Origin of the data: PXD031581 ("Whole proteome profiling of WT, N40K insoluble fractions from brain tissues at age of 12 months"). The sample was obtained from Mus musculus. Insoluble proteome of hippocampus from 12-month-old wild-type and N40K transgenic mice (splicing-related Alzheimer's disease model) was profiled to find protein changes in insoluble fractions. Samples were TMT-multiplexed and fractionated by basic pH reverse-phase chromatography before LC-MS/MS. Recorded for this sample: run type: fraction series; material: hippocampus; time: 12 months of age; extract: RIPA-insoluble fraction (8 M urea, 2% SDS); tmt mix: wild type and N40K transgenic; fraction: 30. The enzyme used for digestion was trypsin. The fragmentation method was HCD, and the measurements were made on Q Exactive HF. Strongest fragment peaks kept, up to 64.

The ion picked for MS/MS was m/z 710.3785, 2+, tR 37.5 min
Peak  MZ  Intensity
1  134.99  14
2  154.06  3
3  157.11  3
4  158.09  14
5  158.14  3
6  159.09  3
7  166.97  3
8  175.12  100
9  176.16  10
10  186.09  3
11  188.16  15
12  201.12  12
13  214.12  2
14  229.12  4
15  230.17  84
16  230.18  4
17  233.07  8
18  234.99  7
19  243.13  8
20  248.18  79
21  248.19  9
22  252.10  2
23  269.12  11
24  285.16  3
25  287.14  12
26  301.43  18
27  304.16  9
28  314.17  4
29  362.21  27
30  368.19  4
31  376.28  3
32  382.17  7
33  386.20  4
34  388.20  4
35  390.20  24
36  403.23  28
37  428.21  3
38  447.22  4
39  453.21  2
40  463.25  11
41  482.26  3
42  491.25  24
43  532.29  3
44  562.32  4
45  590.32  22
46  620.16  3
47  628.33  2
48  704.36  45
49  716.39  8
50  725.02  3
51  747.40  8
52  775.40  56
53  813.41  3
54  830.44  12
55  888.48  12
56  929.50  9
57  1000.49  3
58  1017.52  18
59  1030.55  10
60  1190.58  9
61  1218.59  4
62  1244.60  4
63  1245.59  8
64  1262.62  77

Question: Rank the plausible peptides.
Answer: (tmt)-C(cam)TVNALEVER, probability 0.99

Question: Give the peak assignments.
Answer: 175.12 is y1, 304.16 is y2, 403.23 is y3, 716.39 is y6, 830.44 is y7, 929.50 is y8, 1030.55 is y9, 390.20 is b1, 491.25 is b2, 590.32 is b3, 704.36 is b4, 775.40 is b5, 888.48 is b6, 1017.52 is b7, 157.11 is y1-18, 158.09 is y1-17, 287.14 is y2-17, 386.20 is y3-17, 628.33 is y5-17, 813.41 is y7-17, 1000.49 is b7-17, 362.21 is a1, 463.25 is a2, 562.32 is a3, 747.40 is a5, 186.09 is NA internal, 201.12 is TV internal, 214.12 is VN internal, 229.12 is EV internal, 243.13 is LE internal, 285.16 is VNA internal, 314.17 is ALE internal, 428.21 is NALE internal, 230.17 is intact tag

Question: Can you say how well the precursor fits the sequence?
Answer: m/z calculated: 710.3768. Resulting error: +2.4 ppm.